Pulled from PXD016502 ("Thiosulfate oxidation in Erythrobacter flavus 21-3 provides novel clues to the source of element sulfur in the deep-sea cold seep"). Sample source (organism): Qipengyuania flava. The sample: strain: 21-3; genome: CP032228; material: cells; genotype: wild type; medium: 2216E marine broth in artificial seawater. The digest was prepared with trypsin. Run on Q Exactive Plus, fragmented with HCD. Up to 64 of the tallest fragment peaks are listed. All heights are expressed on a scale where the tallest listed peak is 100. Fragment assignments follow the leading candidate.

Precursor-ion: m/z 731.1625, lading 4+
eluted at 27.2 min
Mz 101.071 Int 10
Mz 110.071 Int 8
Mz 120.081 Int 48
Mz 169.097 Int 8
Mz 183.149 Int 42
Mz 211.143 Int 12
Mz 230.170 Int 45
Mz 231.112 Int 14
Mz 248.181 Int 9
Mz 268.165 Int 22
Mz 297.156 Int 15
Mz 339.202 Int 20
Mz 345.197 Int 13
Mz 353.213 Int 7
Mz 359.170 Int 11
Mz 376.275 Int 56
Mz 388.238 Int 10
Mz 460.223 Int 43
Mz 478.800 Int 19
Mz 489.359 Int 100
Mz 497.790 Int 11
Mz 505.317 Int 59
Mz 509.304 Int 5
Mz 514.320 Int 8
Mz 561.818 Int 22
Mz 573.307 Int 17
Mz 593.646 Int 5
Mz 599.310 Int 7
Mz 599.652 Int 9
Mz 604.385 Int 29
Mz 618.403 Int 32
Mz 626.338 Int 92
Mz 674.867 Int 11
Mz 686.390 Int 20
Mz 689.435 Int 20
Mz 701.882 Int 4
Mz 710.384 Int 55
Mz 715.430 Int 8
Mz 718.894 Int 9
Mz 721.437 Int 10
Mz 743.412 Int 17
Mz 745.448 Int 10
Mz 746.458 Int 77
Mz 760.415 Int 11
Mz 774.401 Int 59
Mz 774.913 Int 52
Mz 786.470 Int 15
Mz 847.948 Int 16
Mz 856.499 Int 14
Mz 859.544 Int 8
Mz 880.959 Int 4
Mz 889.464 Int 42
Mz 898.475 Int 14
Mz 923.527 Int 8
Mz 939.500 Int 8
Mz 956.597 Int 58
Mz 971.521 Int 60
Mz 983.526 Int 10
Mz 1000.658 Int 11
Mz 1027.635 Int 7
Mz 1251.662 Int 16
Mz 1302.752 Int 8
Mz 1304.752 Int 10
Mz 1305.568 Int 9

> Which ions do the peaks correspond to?
376.275 (y(1) +K[TMT6plex]), 505.317 (y(2) +E), 618.403 (y(3) +I), 689.435 (y(4) +A), 746.458 (y(5) +G), 859.544 (y(6) +I), 956.597 (y(7) +P), 478.800 (y(7)^2), 1027.635 (y(8) +A), 514.320 (y(8)^2), 715.430 (b(5)), 786.470 (b(6) +A), 923.527 (b(7) +H), 497.790 (b(8)^2 +A), 561.818 (b(9)^2 +Q), 1251.662 (b(10) +E), 626.338 (b(10)^2), 674.867 (b(11)^2 +P), 710.384 (b(12)^2 +A), 774.401 (b(13)^2 +Q), 847.948 (b(14)^2 +F), 898.475 (b(15)^2 +T), 983.526 (b(17)^2 +VA), 701.882 (b(12)-NH3^2), 889.464 (b(15)-H2O^2), 939.500 (b(16)-NH3^2), 169.097 (PA internal), 183.149 (PI-CO internal), 211.143 (PI internal), 268.165 (VAP internal), 297.156 (PAQ internal), 339.202 (APIG internal), 101.071 (immonium Q), 110.071 (immonium H), 120.081 (immonium F), 230.170 (intact tag)

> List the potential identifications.
1. [TMT6plex]-IVAMAAHAQEPAQFTVAPIGAIEK[TMT6plex]: 99%